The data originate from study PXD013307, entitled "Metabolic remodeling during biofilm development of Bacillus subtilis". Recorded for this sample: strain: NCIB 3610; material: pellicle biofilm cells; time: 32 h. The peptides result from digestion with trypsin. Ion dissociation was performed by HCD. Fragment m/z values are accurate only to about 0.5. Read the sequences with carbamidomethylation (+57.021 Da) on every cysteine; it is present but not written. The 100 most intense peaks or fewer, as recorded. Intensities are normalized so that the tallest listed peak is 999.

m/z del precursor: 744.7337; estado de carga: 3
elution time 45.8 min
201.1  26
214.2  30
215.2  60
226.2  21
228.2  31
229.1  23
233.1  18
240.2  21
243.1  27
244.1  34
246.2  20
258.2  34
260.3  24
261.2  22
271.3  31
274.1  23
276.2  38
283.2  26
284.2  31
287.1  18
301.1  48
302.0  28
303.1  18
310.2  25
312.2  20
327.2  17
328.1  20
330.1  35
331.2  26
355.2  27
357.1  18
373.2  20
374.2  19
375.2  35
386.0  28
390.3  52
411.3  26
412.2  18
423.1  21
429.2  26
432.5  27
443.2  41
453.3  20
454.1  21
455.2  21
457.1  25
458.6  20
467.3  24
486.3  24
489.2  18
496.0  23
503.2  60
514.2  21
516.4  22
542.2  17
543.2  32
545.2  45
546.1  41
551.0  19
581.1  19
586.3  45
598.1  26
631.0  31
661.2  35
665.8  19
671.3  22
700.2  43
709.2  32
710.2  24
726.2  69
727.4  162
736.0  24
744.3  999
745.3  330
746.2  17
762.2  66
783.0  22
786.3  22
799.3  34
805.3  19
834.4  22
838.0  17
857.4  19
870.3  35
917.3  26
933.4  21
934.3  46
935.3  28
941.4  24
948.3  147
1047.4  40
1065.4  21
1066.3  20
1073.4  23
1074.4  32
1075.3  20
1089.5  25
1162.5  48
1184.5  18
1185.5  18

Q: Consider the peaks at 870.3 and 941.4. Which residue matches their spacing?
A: Difference 71.1, in line with alanine (A) (residue mass 71.0).

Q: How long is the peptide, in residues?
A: Residues: 23.

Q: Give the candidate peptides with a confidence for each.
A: ALVDHQVAVVGMAAAVNPDAGVK
Certainty: 99%

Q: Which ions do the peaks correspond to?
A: 246.2 = y_2; 284.2 = b_3; 467.3 = b_9^2; 489.2 = y_5; 545.2 = b_11^2; 586.3 = y_6; 700.2 = y_7; 726.2 = y_16-18^2; 799.3 = y_8; 834.4 = b_8; 870.3 = y_9; 917.3 = y_19^2; 933.4 = b_9; 941.4 = y_10; 1089.5 = b_11

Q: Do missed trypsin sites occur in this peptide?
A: None.

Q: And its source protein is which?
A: Phosphate-binding protein PstS (pstS, P46338), residues 112 to 134.

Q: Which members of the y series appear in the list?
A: y2, y5, y6, y7, y8, y9, y10 and y19.

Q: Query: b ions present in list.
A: b3, b8, b9 and b11.